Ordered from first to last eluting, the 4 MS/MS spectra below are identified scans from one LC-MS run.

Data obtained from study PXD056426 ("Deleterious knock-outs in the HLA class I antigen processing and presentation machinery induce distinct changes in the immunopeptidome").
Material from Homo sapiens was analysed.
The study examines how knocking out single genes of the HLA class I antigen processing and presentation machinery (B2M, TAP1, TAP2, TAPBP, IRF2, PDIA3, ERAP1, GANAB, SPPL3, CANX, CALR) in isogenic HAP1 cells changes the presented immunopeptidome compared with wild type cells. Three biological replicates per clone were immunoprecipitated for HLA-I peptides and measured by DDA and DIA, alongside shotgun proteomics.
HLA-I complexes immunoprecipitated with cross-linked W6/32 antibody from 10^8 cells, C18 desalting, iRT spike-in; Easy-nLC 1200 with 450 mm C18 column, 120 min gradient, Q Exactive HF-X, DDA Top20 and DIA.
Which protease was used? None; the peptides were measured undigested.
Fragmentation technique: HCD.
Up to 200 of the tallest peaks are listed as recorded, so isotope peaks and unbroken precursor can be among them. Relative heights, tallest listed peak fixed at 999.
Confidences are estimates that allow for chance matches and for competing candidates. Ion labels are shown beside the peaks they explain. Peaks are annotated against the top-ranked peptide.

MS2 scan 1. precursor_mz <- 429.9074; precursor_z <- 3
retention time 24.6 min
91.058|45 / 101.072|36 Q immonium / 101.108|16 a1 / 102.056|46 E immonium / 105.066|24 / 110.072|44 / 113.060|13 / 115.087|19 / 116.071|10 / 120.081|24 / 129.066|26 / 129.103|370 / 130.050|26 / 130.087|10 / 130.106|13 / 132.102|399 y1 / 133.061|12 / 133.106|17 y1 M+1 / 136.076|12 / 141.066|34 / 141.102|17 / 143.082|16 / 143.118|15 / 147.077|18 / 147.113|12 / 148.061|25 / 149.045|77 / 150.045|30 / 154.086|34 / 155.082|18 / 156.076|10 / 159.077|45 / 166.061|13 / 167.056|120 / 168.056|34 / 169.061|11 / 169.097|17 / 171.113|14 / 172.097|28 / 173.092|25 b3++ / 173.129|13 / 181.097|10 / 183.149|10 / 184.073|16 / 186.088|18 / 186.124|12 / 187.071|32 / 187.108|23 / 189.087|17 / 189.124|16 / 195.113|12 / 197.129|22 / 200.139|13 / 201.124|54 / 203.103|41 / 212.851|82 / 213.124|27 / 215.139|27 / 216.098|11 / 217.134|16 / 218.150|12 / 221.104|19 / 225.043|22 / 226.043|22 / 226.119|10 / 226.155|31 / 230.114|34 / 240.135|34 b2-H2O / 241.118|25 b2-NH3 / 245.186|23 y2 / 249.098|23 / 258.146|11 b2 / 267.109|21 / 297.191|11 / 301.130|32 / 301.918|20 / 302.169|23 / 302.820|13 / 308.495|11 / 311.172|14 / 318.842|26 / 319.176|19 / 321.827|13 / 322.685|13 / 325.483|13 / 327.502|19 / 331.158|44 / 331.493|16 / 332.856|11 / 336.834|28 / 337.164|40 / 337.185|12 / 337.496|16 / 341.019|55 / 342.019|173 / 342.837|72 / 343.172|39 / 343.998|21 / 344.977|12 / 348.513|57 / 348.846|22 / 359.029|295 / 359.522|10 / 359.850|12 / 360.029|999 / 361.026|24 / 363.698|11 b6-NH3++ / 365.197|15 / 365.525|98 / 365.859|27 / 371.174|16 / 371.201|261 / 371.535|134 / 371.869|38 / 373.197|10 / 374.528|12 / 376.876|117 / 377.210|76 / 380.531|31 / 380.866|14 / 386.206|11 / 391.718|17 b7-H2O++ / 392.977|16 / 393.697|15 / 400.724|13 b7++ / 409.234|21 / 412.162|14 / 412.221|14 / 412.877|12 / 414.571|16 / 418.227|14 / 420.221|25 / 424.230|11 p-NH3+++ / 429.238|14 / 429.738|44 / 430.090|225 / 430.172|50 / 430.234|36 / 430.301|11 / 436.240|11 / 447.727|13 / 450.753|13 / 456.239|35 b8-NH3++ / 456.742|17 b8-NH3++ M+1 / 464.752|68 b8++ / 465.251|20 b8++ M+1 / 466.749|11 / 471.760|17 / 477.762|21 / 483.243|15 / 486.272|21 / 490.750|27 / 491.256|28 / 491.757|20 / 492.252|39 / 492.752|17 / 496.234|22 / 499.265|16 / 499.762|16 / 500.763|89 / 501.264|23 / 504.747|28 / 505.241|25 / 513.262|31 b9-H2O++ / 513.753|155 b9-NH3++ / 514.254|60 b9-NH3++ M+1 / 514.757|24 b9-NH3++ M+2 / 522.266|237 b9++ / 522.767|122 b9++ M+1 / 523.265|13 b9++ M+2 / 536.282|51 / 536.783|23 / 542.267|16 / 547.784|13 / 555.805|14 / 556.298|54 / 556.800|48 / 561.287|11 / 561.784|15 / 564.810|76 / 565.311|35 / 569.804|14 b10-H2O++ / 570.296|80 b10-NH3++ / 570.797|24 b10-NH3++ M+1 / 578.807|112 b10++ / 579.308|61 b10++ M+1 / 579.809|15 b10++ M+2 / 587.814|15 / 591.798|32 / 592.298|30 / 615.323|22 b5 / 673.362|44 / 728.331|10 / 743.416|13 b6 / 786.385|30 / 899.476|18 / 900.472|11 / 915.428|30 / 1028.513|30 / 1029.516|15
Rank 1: KESRNKGQDLL
P(correct): 99%
Alternative assignments: none found
Chemical formula: C53H94N18O19
Calculated monoisotopic mass: 1286.6943 Da
Mass error: +4.7 ppm
Share of listed intensity explained: 22%
Backbone bonds with an ion: 8 of 10
Measured neutral mass: 1286.700 Da

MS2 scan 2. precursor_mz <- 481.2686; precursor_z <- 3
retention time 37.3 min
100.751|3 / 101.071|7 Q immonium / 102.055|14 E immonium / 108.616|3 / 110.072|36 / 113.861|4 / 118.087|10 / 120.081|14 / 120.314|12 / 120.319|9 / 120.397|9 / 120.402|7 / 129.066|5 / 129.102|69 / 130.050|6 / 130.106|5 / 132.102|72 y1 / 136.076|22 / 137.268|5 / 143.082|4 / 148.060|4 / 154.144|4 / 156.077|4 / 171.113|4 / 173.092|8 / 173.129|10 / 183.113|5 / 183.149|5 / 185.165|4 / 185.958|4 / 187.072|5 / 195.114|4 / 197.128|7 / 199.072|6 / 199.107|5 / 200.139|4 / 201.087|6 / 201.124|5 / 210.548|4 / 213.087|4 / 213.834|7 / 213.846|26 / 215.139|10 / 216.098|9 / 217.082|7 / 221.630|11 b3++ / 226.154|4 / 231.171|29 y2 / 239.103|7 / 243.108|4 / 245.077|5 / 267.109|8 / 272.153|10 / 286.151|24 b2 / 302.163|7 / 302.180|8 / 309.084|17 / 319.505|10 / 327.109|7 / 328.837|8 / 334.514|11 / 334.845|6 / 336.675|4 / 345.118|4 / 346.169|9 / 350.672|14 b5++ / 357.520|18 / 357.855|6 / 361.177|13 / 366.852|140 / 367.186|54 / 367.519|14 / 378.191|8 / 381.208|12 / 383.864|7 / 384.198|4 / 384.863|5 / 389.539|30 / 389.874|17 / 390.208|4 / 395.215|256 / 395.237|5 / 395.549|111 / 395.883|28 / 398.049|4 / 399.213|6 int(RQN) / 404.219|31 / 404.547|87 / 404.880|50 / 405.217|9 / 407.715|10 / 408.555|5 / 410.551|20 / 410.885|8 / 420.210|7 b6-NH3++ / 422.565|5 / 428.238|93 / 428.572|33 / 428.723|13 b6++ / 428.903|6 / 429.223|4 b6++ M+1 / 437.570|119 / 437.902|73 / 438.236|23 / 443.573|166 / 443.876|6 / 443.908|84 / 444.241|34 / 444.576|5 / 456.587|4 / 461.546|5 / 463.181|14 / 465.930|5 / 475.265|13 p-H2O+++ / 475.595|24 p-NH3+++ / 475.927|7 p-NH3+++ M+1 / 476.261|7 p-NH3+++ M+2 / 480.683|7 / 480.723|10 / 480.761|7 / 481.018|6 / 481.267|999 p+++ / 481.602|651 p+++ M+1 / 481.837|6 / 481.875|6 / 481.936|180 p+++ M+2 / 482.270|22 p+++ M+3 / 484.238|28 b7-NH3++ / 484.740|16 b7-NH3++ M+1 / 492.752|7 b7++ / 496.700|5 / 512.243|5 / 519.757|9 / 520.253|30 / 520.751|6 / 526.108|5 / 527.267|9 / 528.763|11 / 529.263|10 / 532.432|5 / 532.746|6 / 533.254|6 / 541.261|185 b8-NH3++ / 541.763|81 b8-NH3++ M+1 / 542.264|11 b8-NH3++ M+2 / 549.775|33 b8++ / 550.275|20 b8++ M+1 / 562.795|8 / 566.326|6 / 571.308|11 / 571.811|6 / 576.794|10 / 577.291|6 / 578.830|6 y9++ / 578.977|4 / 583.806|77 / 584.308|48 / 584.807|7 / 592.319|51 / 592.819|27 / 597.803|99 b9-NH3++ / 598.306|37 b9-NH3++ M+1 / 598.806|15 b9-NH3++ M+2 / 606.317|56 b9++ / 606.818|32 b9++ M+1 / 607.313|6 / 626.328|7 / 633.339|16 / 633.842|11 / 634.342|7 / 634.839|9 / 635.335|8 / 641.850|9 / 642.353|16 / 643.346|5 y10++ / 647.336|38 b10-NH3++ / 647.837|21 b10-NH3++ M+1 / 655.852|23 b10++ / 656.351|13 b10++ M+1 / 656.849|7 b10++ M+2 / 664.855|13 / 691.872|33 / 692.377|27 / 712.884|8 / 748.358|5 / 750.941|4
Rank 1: REREERQNIVL
P(correct): 99%
Alternative assignments: none found
Chemical formula: C59H104N22O20
Calculated monoisotopic mass: 1440.7797 Da
Mass error: +2.9 ppm
Share of listed intensity explained: 51%
Backbone bonds with an ion: 9 of 10
Measured neutral mass: 1440.784 Da

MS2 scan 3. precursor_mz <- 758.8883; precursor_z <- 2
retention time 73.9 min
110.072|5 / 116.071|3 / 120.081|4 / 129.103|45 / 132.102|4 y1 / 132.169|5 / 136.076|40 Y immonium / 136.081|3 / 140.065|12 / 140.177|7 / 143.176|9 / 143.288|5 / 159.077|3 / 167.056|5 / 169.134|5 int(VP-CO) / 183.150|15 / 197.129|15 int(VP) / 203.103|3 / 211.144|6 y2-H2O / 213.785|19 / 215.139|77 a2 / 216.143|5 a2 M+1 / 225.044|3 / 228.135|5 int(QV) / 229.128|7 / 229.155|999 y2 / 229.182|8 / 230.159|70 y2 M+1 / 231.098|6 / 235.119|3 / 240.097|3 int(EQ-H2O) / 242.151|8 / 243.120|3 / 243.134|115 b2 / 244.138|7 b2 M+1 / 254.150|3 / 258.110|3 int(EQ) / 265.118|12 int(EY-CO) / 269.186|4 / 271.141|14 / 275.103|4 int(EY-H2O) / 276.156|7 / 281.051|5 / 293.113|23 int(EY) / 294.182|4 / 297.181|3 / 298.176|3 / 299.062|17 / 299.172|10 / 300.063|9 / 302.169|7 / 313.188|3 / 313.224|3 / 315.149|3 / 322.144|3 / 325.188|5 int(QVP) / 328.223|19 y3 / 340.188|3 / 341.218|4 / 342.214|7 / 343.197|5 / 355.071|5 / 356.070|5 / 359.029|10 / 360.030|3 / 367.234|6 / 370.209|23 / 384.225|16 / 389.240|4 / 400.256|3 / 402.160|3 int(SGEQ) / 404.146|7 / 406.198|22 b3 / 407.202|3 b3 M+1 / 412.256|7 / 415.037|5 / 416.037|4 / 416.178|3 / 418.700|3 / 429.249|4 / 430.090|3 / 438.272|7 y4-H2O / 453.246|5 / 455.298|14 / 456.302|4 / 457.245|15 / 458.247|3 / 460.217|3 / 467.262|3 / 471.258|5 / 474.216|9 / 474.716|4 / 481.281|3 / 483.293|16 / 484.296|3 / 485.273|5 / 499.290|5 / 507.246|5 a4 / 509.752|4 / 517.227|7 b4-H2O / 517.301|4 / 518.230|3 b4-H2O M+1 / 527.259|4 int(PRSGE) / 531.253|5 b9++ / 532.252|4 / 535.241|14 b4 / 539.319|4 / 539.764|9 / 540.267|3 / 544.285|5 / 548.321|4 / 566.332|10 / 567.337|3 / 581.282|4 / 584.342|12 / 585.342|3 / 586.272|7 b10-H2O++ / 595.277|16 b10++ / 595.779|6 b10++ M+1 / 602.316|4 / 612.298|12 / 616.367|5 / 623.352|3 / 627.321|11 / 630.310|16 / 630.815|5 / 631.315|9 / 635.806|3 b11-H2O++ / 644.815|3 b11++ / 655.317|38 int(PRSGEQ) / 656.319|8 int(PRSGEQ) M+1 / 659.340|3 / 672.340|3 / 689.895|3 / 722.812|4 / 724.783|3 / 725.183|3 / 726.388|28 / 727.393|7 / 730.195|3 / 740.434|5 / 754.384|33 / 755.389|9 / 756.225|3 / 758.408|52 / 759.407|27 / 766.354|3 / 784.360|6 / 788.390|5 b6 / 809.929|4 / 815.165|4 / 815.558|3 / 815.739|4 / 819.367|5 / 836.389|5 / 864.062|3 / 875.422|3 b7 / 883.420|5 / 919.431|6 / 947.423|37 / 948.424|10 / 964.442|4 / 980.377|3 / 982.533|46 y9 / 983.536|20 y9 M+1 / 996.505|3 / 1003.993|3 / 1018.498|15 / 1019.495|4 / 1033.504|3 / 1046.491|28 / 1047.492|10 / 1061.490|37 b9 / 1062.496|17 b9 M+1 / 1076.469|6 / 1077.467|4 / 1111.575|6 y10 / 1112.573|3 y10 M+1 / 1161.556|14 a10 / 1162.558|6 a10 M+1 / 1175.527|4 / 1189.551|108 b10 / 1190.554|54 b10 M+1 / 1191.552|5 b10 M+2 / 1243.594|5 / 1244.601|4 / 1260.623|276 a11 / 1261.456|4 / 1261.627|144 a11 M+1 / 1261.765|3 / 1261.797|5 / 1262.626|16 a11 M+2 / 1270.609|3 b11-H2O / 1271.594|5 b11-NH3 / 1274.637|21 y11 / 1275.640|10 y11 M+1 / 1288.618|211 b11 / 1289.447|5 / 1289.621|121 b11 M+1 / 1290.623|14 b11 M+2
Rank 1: LEYEPRSGEQVPL
P(correct): 99%
Alternative assignments: none found
Chemical formula: C67H105N17O23
Calculated monoisotopic mass: 1515.7569 Da
Mass error: +3.4 ppm
Share of listed intensity explained: 73%
Backbone bonds with an ion: 9 of 12
Measured neutral mass: 1515.762 Da

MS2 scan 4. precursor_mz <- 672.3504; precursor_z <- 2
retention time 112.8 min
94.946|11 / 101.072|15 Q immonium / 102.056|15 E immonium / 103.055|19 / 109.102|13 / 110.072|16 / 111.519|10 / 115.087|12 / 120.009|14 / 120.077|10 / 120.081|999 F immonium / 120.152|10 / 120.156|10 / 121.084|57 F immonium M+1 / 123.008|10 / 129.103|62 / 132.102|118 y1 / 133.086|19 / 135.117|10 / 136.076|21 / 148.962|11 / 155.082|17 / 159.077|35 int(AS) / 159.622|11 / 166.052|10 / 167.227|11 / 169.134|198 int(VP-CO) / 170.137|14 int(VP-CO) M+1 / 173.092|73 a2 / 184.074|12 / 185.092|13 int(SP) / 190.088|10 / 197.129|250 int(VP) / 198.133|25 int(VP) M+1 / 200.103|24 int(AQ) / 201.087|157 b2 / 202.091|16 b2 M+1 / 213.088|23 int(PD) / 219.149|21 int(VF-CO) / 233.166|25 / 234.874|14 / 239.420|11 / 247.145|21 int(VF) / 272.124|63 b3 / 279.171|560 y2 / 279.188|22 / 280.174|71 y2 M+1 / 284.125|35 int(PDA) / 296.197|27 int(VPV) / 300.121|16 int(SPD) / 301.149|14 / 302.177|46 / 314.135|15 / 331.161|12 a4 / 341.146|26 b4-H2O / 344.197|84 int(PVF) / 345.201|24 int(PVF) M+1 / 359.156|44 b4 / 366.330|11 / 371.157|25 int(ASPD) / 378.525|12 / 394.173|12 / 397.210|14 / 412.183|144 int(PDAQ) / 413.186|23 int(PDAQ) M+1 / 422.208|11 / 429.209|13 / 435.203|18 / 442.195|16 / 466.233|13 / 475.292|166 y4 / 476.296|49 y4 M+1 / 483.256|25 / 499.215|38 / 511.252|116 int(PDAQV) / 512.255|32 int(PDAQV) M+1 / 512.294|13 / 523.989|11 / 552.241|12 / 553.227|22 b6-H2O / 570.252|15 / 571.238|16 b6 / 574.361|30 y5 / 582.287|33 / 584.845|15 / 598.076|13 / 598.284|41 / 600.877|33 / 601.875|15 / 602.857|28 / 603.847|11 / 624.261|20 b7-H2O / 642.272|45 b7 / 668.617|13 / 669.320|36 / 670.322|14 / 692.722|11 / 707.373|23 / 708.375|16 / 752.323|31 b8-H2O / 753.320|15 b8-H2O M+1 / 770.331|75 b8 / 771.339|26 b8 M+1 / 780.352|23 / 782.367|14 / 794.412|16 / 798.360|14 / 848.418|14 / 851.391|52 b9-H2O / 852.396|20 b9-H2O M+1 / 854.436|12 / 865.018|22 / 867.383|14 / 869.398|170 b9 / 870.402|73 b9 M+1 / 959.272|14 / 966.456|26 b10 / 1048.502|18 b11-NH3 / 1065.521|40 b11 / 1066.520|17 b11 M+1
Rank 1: AEASPDAQVPVFL
P(correct): 99%
Alternative assignments: none found
Chemical formula: C61H94N14O20
Calculated monoisotopic mass: 1342.6769 Da
Mass error: +7.0 ppm
Share of listed intensity explained: 79%
Backbone bonds with an ion: 10 of 12
Measured neutral mass: 1342.686 Da